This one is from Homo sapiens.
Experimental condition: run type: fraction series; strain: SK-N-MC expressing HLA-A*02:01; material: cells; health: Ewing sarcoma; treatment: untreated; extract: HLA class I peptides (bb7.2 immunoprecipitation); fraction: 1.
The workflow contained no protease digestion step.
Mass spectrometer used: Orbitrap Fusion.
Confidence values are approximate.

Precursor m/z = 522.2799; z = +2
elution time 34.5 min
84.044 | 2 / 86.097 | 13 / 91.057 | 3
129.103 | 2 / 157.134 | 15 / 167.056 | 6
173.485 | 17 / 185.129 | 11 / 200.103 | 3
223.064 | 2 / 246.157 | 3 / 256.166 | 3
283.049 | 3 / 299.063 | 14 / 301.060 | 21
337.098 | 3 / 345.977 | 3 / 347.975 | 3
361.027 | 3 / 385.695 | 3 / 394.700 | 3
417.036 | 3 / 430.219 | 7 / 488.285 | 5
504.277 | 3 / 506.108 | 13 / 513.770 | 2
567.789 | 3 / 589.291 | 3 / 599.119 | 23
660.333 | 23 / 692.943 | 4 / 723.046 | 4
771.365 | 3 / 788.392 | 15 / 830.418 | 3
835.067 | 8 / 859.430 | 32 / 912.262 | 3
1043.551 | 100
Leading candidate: ALAQGDIERA, confident
Chemical formula: C43H74N14O16
Calculated monoisotopic mass: 1042.5407 Da
Cleavages seen: 5 of 9
Organism: Homo sapiens
Residues the ladder does not order: A1-L2, G5-D6, I7-E8, R9-A10
Ion assignments:
y2: 246.157
y4: 488.285
y6: 660.333
y7: 788.392
y7²⁺: 394.700
y8: 859.430
y8²⁺: 430.219
b2: 185.129
b3: 256.166
y7-NH3: 771.365
y7-H2O²⁺: 385.695
a2: 157.134
precursor-NH3²⁺: 513.770
precursor: 1043.551
imm E-H2O: 84.044
imm L/I: 86.097